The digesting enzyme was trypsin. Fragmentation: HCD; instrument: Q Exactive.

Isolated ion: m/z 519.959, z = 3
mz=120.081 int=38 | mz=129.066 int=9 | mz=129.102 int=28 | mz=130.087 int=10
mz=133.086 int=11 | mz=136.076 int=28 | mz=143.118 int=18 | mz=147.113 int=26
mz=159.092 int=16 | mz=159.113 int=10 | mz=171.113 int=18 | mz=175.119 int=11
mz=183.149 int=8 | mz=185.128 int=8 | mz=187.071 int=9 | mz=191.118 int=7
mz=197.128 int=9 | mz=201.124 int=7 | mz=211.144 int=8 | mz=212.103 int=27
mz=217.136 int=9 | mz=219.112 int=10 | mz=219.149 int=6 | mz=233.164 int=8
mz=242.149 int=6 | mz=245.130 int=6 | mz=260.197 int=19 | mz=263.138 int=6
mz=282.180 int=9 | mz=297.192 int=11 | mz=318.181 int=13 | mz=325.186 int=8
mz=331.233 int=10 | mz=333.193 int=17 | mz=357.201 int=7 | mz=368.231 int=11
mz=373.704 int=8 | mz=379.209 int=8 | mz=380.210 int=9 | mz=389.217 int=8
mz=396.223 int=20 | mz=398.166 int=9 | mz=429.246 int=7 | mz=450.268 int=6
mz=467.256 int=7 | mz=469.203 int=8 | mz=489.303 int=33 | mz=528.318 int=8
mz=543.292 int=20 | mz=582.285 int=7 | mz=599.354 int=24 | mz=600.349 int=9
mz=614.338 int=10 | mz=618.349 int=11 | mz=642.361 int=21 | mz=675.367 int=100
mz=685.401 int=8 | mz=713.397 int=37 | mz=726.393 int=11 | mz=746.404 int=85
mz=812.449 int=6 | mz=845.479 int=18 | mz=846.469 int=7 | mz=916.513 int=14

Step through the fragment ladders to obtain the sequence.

Precursor (3+) at m/z 519.959: neutral mass 1556.855 Da.

Here is the y series, read from the C-terminus and starting from water plus a proton (19.018):
y1 147.113: +128.095 = K
y2 260.197: +113.084 = L/I
y3 331.233: +71.036 = A
y5 489.303: +158.070 = a gap that fits A + S, or G + T (order open)
y6 618.349: +129.046 = E
y7 675.367: +57.018 = G
y8 746.404: +71.037 = A
y9 845.479: +99.075 = V
y10 916.513: +71.034 = A
End of the y ladder to MH+: 641.35 = a gap, not read here

b series, N-terminal residue first, counted from a proton (1.007):
b 212.103: +211.096 = a gap that fits N + P (order open)
b 325.186: +113.083 = L/I
b 396.223: +71.037 = A
b 543.292: +147.069 = F
b 642.361: +99.069 = V
b 713.397: +71.036 = A

These singly charged ions give only part of the sequence: <gap 211.096>LAFVAVAGE<gap 158.070>ALK. L = Leu or Ile.

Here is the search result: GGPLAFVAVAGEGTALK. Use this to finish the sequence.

211.096 = GGP (calculated 211.096)
158.070 = GT (calculated 158.069)
Calculated mass 1556.856 Da; observed 1556.855 Da.

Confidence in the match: confident
Assigned peaks: 147.11 y1; 260.20 y2; 331.23 y3; 489.30 y5; 618.35 y6; 675.37 y7; 746.40 y8; 373.70 y8^2; 845.48 y9; 916.51 y10; 212.10 b3; 325.19 b4; 396.22 b5; 543.29 b6; 642.36 b7; 713.40 b8; 129.10 y1-H2O; 130.09 y1-NH3; 297.19 a4; 368.23 a5; 685.40 a8; 129.07 internal AG; 143.12 internal VA-CO; 171.11 internal VA; 183.15 internal PL-CO; 185.13 internal LA; 187.07 internal GE; 191.12 internal AF-CO; 211.14 internal PL; 219.11 internal AF; 242.15 internal AVA; 282.18 internal PLA; 318.18 internal AFV; 389.22 internal AFVA; 429.25 internal PLAF; 528.32 internal PLAFV; 599.35 internal PLAFVA; 120.08 F immonium